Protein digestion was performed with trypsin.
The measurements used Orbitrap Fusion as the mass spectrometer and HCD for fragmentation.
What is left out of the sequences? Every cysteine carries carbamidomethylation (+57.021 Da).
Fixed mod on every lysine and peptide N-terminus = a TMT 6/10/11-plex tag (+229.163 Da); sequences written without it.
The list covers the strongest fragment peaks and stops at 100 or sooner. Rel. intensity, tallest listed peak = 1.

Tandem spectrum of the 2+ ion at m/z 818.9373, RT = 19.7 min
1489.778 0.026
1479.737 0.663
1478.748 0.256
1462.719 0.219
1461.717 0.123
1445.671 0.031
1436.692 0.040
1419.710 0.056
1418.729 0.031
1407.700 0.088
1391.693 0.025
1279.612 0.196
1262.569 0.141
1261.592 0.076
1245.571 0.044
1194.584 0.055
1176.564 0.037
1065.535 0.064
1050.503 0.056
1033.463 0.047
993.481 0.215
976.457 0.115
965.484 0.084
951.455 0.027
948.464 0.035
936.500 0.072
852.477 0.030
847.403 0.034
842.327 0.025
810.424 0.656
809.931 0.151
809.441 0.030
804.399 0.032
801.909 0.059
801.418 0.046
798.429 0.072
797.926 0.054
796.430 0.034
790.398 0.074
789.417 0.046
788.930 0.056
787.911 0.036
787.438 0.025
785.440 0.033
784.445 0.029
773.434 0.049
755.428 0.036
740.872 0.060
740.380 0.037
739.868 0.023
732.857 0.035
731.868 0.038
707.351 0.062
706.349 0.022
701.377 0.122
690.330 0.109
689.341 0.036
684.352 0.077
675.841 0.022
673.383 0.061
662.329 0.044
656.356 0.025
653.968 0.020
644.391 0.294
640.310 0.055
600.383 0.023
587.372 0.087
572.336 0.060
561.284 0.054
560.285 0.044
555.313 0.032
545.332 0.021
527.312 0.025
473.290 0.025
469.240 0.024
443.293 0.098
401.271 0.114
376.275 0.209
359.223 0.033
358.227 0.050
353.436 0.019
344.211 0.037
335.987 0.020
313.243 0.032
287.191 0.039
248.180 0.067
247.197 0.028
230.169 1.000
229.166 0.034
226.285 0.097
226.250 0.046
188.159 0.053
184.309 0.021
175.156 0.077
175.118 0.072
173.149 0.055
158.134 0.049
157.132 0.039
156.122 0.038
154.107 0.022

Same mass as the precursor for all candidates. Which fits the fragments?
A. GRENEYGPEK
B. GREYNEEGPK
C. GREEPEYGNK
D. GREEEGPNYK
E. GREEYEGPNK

GREEYEGPNK, labeled E. How many b and y ions match? 8 for A, 8 for B, 11 for C, 10 for D and 15 for E.

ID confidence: 0.99
Ions assigned:
376.275: y1
587.372: y3
644.391: y4
773.434: y5
936.500: y6
1065.535: y7
1194.584: y8
675.841: y9^2+
287.191: b1
443.293: b2
572.336: b3
701.377: b4
993.481: b6
1050.503: b7
1261.592: b9
473.290: y2-17
755.428: y5-18
1176.564: y8-18
555.313: b3-17
684.352: b4-17
847.403: b5-17
976.457: b6-17
1033.463: b7-17
673.383: a4
965.484: a6
809.931: parent-18^2+
810.424: parent-17^2+
230.169: cleaved tag